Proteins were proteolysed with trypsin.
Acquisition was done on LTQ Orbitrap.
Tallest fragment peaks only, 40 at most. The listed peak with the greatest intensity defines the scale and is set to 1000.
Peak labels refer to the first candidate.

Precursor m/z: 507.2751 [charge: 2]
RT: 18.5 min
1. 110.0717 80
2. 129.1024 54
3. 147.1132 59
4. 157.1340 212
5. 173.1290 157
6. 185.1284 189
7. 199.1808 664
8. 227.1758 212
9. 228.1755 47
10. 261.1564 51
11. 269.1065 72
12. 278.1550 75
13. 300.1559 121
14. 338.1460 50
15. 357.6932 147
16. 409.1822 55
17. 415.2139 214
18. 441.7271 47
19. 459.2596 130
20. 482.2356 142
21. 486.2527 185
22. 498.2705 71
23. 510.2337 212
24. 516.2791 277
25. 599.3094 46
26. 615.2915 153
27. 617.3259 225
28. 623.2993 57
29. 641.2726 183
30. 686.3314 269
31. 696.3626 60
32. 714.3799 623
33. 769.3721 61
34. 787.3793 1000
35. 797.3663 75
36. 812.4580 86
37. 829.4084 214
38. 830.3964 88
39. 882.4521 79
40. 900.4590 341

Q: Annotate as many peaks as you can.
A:
147.1132,y1
278.1550,y2
415.2139,y3
486.2527,y4
615.2915,y5
686.3314,y6
787.3793,y7
900.4590,y8
227.1758,b2
129.1024,y1-H2O
769.3721,y7-H2O
882.4521,y8-H2O
441.7271,y8-H2O++
199.1808,a2
498.2705,parent-H2O++
269.1065,internal-HM
338.1460,internal-EAH
409.1822,internal-AEAH
110.0717,imm(H)

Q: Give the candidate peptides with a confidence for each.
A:
- ILTAEAHMK, probability 0.99
Another precursor seems to contribute: LADPTGPTGGK, charge 2, m/z 507.27; its peaks: b2 185.1284, y3 261.1564, b3 300.1559, y5 459.2596, y6 516.2791, y7 617.3259, y8 714.3799, y9 829.4084